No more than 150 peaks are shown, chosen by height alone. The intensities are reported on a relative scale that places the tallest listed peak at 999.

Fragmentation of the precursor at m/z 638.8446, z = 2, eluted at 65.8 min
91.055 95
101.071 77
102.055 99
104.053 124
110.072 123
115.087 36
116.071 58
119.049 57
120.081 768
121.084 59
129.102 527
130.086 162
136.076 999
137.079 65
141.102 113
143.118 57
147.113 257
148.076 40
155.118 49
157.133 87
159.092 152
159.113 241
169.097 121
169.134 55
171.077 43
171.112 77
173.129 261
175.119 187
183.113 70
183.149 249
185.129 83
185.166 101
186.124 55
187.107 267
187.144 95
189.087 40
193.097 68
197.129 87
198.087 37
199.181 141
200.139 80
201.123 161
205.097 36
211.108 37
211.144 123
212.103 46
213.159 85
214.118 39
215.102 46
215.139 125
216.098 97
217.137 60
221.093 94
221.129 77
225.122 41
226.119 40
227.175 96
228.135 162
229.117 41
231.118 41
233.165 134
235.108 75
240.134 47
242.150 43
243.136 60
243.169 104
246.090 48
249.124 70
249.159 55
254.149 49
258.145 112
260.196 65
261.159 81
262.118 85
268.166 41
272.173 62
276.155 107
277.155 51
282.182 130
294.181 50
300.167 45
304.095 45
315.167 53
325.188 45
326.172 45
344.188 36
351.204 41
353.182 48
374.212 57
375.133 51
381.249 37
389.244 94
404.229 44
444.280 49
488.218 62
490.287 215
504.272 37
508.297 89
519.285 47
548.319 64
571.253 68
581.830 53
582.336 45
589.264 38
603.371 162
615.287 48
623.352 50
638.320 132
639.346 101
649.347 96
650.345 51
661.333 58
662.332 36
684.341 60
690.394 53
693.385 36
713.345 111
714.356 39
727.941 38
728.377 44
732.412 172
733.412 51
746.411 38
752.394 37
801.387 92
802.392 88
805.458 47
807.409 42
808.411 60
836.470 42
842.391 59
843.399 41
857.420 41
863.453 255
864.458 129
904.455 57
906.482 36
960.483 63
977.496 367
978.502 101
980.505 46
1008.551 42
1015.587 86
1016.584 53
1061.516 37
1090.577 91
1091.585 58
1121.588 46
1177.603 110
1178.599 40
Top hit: VSINMEITIEK
Estimated confidence: 0.99
Other possibilities: none close
Molecular formula: C55H97N13O19S; Calculated mass: 1275.6744 Da; Intensity explained: 29%; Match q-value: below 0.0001; Neutral mass: 1275.675 Da
Peak annotations: 147.113 = y1; 276.155 = y2; 389.244 = y3; 490.287 = y4; 603.371 = y5; 732.412 = y6; 863.453 = y7; 977.496 = y8; 1090.577 = y9; 1177.603 = y10; 187.107 = b2; 129.102 = y1-H2O; 130.086 = y1-NH3; 258.145 = y2-H2O; 169.097 = b2-H2O; 282.182 = b3-H2O; 159.113 = a2; 315.167 = int. SIN; 375.133 = int. NME; 488.218 = int. INME; 102.055 = immonium E; 104.053 = immonium M; 733.412 = y6 13C; 864.458 = y7 13C; 978.502 = y8 13C; 1091.585 = y9 13C; 1178.599 = y10 13C

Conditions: Sample species: Maribacter sp. MAR_2009_72. Recorded for this sample: strain: MAR_2009_72 (DSM 29384); material: cells; medium: HaHa_100V with 0.3 g/L casamino acids; treatment: galactose; dose: 2 g/L; time: harvest at OD600 0.25. The protease here was trypsin. Instrument: Q Exactive HF, HCD.